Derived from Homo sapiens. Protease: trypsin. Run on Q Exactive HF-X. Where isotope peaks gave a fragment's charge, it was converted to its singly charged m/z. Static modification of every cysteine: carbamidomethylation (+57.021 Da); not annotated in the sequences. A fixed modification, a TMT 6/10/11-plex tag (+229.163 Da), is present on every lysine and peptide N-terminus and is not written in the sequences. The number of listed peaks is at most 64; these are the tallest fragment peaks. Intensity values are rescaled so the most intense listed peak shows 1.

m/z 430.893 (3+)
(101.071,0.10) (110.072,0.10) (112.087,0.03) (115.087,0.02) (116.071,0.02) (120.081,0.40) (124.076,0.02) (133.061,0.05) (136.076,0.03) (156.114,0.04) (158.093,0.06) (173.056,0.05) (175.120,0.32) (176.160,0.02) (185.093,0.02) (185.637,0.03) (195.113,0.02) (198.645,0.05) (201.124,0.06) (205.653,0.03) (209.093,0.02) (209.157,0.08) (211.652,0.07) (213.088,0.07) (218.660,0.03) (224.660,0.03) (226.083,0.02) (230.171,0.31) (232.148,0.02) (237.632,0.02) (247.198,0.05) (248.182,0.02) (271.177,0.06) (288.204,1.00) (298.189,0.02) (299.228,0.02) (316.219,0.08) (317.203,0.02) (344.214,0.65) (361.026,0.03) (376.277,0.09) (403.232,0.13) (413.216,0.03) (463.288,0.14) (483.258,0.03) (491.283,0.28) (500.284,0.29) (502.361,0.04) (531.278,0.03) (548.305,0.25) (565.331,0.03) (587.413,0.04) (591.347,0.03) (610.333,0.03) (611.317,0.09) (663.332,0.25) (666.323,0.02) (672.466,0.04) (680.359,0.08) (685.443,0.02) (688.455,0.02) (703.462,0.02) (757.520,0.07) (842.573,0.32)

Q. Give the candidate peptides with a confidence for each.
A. NFGDQPDIR - near certain, 99%

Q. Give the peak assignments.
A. 101.07 (Imm-Q), 112.09 (Imm-R-NH3), 120.08 (Imm-F), 158.09 (y1-NH3), 173.06 (internal GD), 175.12 (y1), 185.09 (internal PD-CO), 213.09 (internal PD), 230.17 (tag ion), 271.18 (y2-NH3), 288.20 (y2), 316.22 (a1), 344.21 (b1), 403.23 (y3), 463.29 (a2), 483.26 (y4-NH3), 491.28 (b2), 500.28 (y4), 531.28 (b3-NH3), 548.31 (b3), 610.33 (y5-H2O), 611.32 (y5-NH3), 663.33 (b4)